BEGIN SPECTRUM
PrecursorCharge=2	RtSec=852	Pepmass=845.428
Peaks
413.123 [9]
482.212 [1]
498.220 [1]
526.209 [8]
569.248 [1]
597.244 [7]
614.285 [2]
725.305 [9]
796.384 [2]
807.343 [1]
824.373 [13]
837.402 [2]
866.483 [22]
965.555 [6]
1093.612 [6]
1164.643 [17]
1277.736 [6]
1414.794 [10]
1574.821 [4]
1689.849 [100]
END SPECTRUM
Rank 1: DC(cam)HLAQVPSHTVVAR
Match confidence: 0.99
Modified residues: carbamidomethylation on C2; Molecular formula: C71H116N24O22S; Intensity explained: 96%; Cleavages seen: 7 of 14; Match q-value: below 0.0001; From protein: Serotransferrin (TF, P02787); Protein's organism: Homo sapiens
Assignments: y(8)+ = 866.483; y(9)+ +V = 965.555; y(10)+ +Q = 1093.612; y(11)+ +A = 1164.643; y(12)+ +L = 1277.736; y(13)+ +H = 1414.794; y(14)+ +C(cam) = 1574.821; b(3)+ +DC(cam)H = 413.123; b(4)+ +L = 526.209; b(5)+ +A = 597.244; b(6)+ +Q = 725.305; b(7)+ +V = 824.373; b(7)-NH3+ = 807.343; a(5)+ = 569.248; precursor+ = 1689.849

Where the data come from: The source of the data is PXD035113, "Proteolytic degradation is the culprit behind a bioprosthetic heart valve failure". Origin (species): Homo sapiens. Peptides were produced with trypsin as the protease. Mass spectrometer used: maXis.